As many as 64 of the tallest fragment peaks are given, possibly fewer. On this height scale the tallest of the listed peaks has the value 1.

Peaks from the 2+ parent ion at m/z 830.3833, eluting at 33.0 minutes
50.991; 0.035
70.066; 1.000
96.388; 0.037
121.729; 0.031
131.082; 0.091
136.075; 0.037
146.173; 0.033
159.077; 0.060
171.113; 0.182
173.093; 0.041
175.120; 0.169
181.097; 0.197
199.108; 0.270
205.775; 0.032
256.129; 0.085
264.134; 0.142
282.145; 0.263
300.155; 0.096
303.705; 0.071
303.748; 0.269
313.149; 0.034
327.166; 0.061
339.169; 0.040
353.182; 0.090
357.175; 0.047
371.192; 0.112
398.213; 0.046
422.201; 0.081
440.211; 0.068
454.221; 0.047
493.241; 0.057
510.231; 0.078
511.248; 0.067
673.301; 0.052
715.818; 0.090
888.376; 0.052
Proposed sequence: SAPTTATAASQYGYDR (90%)
Mods: none
Formula: C70H106N20O27
Calculated mass: 1658.7536 Da
Error: -1.0 ppm
Matched intensity: 72%
Bond coverage: 7 of 15
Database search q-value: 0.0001
Order taken from the database: S1-A2, T5-A9, S10-Q11, G13-D15
Assignments: 70.07 immonium P, 199.11 internal PT, 282.15 internal PTT-H2O, 181.10 internal PT-H2O, 171.11 internal PT-CO, 175.12 y1+, 371.19 internal APTT, 300.16 internal PTT, 131.08 a2+, 256.13 b3+, 510.23 y4+, 440.21 b5-H2O+, 511.25 b6-H2O+, 159.08 b2+, 673.30 y5+, 888.38 y7+, 357.18 b4+, 173.09 internal TA, 339.17 b4-H2O+, 136.08 immonium Y

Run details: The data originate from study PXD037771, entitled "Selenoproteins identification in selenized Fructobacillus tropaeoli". Derived from Fructobacillus tropaeoli. Sample details: strain: CRL 2034; material: cell-free extract; medium: MRSf; time: 24 h growth; extract: size-exclusion chromatography selenium peak fraction, trypsin digest. The peptides come from proteins digested with trypsin. The fragmentation method was HCD, and the measurements were made on Q Exactive HF.